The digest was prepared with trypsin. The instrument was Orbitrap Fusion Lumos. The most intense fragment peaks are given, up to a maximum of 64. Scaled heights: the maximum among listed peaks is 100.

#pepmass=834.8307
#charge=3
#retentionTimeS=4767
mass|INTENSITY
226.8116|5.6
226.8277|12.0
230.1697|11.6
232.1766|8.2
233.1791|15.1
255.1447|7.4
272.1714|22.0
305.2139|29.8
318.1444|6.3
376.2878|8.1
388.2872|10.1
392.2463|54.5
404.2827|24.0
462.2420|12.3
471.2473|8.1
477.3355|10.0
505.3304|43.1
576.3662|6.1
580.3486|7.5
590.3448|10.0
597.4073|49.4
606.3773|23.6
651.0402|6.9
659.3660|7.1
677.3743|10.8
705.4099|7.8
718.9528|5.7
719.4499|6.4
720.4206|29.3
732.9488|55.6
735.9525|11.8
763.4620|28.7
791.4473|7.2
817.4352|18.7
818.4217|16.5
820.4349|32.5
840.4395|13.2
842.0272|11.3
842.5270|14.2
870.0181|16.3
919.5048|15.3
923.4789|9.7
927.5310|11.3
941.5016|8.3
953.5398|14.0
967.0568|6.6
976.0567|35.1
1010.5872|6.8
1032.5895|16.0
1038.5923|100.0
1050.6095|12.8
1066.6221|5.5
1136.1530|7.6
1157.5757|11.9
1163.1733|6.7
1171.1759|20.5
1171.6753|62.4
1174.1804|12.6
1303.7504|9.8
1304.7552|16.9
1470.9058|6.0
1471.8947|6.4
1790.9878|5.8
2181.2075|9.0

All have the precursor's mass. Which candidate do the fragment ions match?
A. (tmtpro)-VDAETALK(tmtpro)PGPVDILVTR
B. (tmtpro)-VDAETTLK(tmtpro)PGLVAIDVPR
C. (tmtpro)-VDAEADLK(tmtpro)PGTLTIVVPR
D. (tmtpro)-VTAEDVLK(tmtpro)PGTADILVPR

Answer: D, (tmtpro)-VTAEDVLK(tmtpro)PGTADILVPR. b and y ions matched in the spectrum: 5 for A, 6 for B, 4 for C and 16 for D.

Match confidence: 99%
Peaks accounted for: y2-NH3 255.1447 | y2 272.1714 | tag ion 305.2139 | a1 376.2878 | b1 404.2827 | a2 477.3355 | b2 505.3304 | b3 576.3662 | y5 597.4073 | b4 705.4099 | b8(2+) 732.9488 | y11(2+) 735.9525 | b5 820.4349 | y13(2+) 842.0272 | y13(2+) isotope 842.5270 | b6 919.5048 | b13(2+) 953.5398 | b7 1032.5895 | y10 1038.5923 | b15(2+) 1066.6221 | y11 1470.9058